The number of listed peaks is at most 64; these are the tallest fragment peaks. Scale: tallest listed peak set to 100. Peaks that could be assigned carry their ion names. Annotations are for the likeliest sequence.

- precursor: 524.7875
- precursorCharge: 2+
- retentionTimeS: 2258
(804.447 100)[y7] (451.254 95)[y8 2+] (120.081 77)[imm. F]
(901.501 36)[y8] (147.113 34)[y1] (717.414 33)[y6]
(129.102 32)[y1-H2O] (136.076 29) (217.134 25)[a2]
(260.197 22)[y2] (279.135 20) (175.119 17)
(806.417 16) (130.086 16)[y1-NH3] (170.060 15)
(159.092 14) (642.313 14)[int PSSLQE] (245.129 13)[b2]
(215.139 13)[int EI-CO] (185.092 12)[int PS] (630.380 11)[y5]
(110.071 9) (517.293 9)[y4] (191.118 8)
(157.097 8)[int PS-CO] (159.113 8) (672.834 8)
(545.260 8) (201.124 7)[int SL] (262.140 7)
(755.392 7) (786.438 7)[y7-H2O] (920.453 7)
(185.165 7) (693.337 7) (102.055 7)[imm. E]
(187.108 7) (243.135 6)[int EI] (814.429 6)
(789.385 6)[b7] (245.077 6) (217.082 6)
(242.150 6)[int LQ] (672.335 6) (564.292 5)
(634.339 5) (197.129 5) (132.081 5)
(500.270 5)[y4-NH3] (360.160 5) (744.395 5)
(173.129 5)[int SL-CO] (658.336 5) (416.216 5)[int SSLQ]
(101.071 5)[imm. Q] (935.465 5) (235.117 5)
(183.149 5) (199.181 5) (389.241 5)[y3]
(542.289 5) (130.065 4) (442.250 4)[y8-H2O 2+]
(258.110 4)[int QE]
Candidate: FPSSLQEIK
Match confidence: 99%
Mods: none; Chemical formula: C48H77N11O15; Error: +0.4 ppm; Bond coverage: 8 of 8; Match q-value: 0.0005; Residues the ladder does not order: none

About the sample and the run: The protease here was trypsin. What were the spectra measured on? Orbitrap Fusion Lumos.